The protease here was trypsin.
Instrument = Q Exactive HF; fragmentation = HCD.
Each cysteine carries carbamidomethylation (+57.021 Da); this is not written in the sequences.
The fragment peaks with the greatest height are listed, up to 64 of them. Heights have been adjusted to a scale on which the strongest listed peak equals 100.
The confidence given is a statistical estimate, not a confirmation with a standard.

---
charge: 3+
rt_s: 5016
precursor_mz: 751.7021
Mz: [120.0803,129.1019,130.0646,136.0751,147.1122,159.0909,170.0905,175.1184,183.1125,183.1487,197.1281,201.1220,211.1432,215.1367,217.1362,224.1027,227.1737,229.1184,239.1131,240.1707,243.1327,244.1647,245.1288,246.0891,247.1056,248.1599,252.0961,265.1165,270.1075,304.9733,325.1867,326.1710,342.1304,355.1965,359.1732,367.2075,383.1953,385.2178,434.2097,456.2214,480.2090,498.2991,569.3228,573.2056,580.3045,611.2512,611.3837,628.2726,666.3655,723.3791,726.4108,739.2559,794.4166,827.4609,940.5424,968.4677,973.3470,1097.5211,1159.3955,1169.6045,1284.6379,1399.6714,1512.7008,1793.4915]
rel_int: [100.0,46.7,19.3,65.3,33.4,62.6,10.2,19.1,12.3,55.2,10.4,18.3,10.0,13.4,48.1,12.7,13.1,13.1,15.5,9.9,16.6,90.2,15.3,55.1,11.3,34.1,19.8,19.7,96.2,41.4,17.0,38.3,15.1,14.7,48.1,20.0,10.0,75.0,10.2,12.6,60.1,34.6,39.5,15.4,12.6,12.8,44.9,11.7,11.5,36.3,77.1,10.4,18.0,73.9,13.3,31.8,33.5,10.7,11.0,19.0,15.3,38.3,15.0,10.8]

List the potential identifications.
#1 DGPLNMILDDGGDLTN[Deamidated]LIHTK: 99%

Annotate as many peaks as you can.
129.1019 -> y1-H2O, 147.1122 -> y1, 248.1599 -> y2, 252.0961 -> b3-H2O, 270.1075 -> b3, 325.1867 -> int(PLN), 355.1965 -> y6-NH3++, 359.1732 -> int(LNM), 367.2075 -> y3-H2O, 383.1953 -> b4, 385.2178 -> y3, 480.2090 -> b5-NH3, 498.2991 -> y4, 611.2512 -> b6-NH3, 611.3837 -> y5, 628.2726 -> b6, 726.4108 -> y6, 827.4609 -> y7, 940.5424 -> y8, 1169.6045 -> y11, 1284.6379 -> y12, 1399.6714 -> y13

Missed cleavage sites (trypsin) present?
Count: 0.